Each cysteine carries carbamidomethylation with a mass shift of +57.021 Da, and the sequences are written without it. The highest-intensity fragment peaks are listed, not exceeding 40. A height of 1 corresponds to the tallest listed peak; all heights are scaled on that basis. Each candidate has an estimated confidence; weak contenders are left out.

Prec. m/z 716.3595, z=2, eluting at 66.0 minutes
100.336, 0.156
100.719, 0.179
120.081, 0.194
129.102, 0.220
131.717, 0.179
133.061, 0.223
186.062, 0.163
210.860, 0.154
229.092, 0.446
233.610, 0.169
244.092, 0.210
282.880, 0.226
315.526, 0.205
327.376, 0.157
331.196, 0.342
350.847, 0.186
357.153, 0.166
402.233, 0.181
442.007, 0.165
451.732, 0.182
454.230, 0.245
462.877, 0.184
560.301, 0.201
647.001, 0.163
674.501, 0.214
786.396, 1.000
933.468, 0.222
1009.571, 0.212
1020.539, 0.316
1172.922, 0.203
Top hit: VGDNLFPEASAPSK
Probability: 0.90
Modified residues: none
Precursor error: +0.2 ppm
Explained intensity: 33%
Bond coverage: 5 of 13
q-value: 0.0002
Species: Sparus aurata
Order not fixed by the main ion series: V1-L5, P7-E8, A9-S10, P12-K14
What each peak is:
100.336, 0.156 ?
100.719, 0.179 ?
120.081, 0.194 imm F
129.102, 0.220 a2
131.717, 0.179 ?
133.061, 0.223 ?
186.062, 0.163 ?
210.860, 0.154 ?
229.092, 0.446 ?
233.610, 0.169 ?
244.092, 0.210 ?
282.880, 0.226 ?
315.526, 0.205 ?
327.376, 0.157 ?
331.196, 0.342 y3
350.847, 0.186 ?
357.153, 0.166 ?
402.233, 0.181 y4
442.007, 0.165 ?
451.732, 0.182 ?
454.230, 0.245 ?
462.877, 0.184 ?
560.301, 0.201 y6
647.001, 0.163 ?
674.501, 0.214 ?
786.396, 1.000 y8
933.468, 0.222 y9
1009.571, 0.212 ?
1020.539, 0.316 ?
1172.922, 0.203 ?

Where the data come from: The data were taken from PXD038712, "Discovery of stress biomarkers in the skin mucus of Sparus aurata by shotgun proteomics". Species: Sparus aurata. The sample: material: skin mucus; treatment: hypoxia. Digested with trypsin. Instrument | Q Exactive.